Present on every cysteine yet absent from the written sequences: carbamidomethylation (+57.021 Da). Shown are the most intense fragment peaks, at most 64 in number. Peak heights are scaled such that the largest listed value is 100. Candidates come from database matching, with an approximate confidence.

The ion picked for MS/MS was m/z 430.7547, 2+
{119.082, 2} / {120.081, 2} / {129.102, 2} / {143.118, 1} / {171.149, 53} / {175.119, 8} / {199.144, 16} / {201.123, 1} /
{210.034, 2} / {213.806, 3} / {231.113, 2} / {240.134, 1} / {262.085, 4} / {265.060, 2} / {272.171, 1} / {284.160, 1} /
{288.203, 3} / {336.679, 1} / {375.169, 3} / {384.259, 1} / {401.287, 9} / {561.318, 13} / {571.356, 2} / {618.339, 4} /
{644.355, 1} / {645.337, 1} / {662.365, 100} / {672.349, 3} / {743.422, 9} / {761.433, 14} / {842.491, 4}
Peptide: VVTCLLR
Match confidence: 0.99
Not ruled out: none in contention
Mass error: -0.1 ppm; Share of listed intensity explained: 88%; Bonds covered: 6 of 6; Organism: Homo sapiens; Observed mass: 859.495 Da
Annotation: y5+ = 662.365, a2+ = 171.149, b2+ = 199.144, y6+ = 761.433, y4+ = 561.318, y6-H2O+ = 743.422, y3+ = 401.287, y1+ = 175.119, TC internal = 262.085, TCL internal = 375.169, y2+ = 288.203, y3-NH3+ = 384.259, y5-H2O+ = 644.355, VT internal = 201.123, y5-NH3+ = 645.337

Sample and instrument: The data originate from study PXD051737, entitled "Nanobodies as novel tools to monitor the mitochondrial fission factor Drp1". Derived from Homo sapiens. Recorded for this sample: strain: U2OS; material: cell lysate pull-down (bound fraction); extract: nanotrap immunoprecipitation. The protein sample was treated with trypsin for digestion. MS/MS acquired on Q Exactive HF. Fragment m/z values are singly charged equivalents where a charge could be assigned, and as recorded otherwise.